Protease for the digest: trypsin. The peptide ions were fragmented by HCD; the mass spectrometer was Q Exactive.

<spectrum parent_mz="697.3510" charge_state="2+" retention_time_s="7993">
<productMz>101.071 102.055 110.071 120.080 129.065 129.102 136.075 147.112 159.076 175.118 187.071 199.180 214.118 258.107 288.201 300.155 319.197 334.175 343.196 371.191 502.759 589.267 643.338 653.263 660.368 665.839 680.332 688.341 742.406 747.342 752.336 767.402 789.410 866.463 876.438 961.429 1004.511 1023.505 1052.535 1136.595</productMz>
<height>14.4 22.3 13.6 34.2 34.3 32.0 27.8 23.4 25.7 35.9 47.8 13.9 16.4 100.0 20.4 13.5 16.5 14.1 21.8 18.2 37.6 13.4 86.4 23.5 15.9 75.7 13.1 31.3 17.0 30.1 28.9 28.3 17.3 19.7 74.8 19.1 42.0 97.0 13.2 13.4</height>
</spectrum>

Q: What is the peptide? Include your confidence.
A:
1. AGEIFSENNLTAK, 99%

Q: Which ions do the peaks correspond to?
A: {"147.112": "y1", "319.197": "y3", "660.368": "y6", "789.410": "y7", "876.438": "y8", "1023.505": "y9", "1136.595": "y10", "129.065": "b2", "258.107": "b3", "371.191": "b4", "129.102": "y1-H2O", "643.338": "y6-NH3", "101.071": "a2", "343.196": "a4", "688.341": "prec-H2O 2+", "159.076": "internal GE-CO", "187.071": "internal GE", "300.155": "internal GEI", "102.055": "imm(E)", "120.080": "imm(F)"}

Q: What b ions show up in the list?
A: b2, b3 and b4.